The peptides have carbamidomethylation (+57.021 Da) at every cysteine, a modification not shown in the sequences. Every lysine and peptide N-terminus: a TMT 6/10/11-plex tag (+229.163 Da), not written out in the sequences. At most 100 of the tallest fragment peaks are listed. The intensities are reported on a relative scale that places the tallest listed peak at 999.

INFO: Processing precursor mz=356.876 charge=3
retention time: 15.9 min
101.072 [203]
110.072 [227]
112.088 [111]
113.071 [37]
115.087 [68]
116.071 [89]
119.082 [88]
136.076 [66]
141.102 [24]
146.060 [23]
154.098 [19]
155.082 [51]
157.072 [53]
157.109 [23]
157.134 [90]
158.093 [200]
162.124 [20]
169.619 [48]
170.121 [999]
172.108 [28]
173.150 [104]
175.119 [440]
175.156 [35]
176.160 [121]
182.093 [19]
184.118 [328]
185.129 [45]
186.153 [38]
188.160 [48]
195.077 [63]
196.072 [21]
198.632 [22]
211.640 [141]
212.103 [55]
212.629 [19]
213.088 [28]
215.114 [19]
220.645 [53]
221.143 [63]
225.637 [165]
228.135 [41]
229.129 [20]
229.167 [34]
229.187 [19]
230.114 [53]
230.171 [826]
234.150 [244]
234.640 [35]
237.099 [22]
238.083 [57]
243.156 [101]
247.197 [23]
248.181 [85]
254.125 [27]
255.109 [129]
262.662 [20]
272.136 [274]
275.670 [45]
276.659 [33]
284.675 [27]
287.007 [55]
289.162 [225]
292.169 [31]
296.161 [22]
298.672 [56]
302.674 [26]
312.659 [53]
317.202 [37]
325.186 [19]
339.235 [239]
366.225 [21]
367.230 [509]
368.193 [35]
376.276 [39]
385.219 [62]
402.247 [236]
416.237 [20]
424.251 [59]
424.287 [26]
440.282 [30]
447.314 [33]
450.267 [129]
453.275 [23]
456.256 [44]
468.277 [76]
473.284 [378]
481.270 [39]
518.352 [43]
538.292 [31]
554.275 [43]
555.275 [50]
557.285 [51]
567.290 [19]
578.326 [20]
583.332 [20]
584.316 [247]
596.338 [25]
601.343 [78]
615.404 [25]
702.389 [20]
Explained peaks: 175.119 [y1]; 289.162 [y2]; 402.247 [y3]; 473.284 [y4]; 601.343 [y5]; 702.389 [y6]; 367.230 [b1]; 184.118 [b1(2+)]; 468.277 [b2]; 234.640 [b2(2+)]; 596.338 [b3]; 298.672 [b3(2+)]; 157.109 [y1-H2O]; 158.093 [y1-NH3]; 272.136 [y2-NH3]; 385.219 [y3-NH3]; 456.256 [y4-NH3]; 584.316 [y5-NH3]; 450.267 [b2-H2O]; 225.637 [b2-H2O(2+)]; 578.326 [b3-H2O]; 325.186 [b4-H2O(2+)]; 339.235 [a1]; 440.282 [a2]; 157.134 [AL-CO internal]; 185.129 [AL internal]; 212.103 [TQ-H2O internal]; 228.135 [LN internal]; 230.114 [TQ internal]; 101.072 [Imm-Q]; 110.072 [Imm-H]; 112.088 [Imm-R-NH3]; 230.171 [whole tag]
Leading candidate: HTQALNR
ID confidence: very high
PTMs: only the fixed ones
Formula: C42[13C]4H78N15[15N]O13
Calculated mass: 1067.6039 Da
Explained intensity: 57%
Backbone bonds with an ion: 6 of 6
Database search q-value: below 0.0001
From protein: Early endosome antigen 1 (Eea1, Q8BL66)
Residues: 1341-1347
Protein's organism: Mus musculus
Residues the ladder does not order: none

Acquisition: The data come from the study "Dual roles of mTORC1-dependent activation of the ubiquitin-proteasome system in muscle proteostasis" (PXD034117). In terms of species, the sample is from Mus musculus. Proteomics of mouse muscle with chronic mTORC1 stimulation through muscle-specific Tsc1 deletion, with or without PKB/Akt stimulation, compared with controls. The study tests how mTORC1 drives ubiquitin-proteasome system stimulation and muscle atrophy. The sample: material: skeletal muscle. Cleaved with trypsin. The spectra were recorded on Q Exactive HF.